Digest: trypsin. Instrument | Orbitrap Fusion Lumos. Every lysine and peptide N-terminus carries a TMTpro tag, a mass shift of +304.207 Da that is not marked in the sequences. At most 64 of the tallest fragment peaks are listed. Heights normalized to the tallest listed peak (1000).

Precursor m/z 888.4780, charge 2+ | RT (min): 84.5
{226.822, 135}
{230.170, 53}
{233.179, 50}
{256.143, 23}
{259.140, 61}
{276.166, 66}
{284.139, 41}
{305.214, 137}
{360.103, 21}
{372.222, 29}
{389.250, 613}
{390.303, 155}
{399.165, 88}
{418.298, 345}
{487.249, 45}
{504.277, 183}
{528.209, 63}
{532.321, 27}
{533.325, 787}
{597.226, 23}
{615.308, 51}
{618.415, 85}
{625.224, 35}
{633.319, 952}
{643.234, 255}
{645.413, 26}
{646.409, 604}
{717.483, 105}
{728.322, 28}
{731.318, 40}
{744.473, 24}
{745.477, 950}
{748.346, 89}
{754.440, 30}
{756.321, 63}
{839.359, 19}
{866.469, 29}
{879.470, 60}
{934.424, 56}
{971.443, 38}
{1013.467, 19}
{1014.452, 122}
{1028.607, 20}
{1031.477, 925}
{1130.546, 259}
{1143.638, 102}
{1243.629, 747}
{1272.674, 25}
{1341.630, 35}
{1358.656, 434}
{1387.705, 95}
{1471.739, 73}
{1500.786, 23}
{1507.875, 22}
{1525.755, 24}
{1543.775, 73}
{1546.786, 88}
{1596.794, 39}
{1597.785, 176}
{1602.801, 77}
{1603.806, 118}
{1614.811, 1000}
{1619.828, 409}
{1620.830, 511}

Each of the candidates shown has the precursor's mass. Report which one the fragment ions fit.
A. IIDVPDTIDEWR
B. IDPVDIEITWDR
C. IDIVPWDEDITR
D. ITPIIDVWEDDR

Which one? C, IDIVPWDEDITR. The matched b and y ions number 7 for A, 4 for B, 19 for C and 2 for D.

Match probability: 0.99
Peaks accounted for: 256.143 -> int. PW-CO | 259.140 -> y2-NH3 | 276.166 -> y2 | 284.139 -> int. PW | 305.214 -> intact tag | 360.103 -> int. DED | 372.222 -> y3-NH3 | 389.250 -> y3 | 390.303 -> a1 | 399.165 -> int. PWD | 418.298 -> b1 | 487.249 -> y4-NH3 | 504.277 -> y4 | 528.209 -> int. PWDE | 533.325 -> b2 | 615.308 -> y5-H2O | 618.415 -> a3 | 633.319 -> y5 | 643.234 -> int. PWDED | 646.409 -> b3 | 717.483 -> a4 | 731.318 -> y6-NH3 | 745.477 -> b4 | 748.346 -> y6 | 756.321 -> int. PWDEDI | 879.470 -> precursor-H2O++ | 934.424 -> y7 | 1013.467 -> y8-H2O | 1014.452 -> y8-NH3 | 1028.607 -> b6 | 1031.477 -> y8 | 1130.546 -> y9 | 1143.638 -> b7 | 1243.629 -> y10 | 1272.674 -> b8 | 1341.630 -> y11-NH3 | 1358.656 -> y11 | 1387.705 -> b9 | 1500.786 -> b10